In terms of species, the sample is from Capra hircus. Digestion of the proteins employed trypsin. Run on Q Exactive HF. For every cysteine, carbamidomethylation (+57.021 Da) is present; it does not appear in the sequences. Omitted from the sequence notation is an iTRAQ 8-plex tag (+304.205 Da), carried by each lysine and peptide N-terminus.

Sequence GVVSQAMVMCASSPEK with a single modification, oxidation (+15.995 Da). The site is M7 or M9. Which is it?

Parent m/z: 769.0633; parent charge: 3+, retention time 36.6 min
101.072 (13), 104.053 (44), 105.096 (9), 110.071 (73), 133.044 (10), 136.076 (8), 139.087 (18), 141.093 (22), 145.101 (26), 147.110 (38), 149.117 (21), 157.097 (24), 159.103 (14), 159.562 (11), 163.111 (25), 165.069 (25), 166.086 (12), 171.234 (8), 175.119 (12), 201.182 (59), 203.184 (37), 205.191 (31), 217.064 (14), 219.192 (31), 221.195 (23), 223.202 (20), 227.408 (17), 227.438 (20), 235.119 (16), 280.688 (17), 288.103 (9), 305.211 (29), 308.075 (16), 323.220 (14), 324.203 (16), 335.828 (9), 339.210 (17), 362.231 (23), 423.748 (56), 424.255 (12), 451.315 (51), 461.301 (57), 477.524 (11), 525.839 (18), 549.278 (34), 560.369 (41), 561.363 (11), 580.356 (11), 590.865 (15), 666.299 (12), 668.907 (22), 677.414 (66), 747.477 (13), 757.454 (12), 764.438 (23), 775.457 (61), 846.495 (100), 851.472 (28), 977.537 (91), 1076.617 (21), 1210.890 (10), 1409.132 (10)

Ion evidence (b7 at 977.537 and b8 at 1076.617) fits M9, not M7. site: M9 | peptide: GVVSQAMVM[Oxidation]CASSPEK.

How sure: confident
Peak identities: 846.495 is b6, 977.537 is b7, 677.414 is y3, 775.457 is b5, 461.301 is b2, 451.315 is y1, 104.053 is immonium M, 560.369 is b3, 305.211 is whole tag, 851.472 is y5, 764.438 is y4, 362.231 is b1, 1076.617 is b8, 339.210 is y3^2, 101.072 is immonium Q, 757.454 is b5-18, 580.356 is y2, 133.044 is immonium C(cam)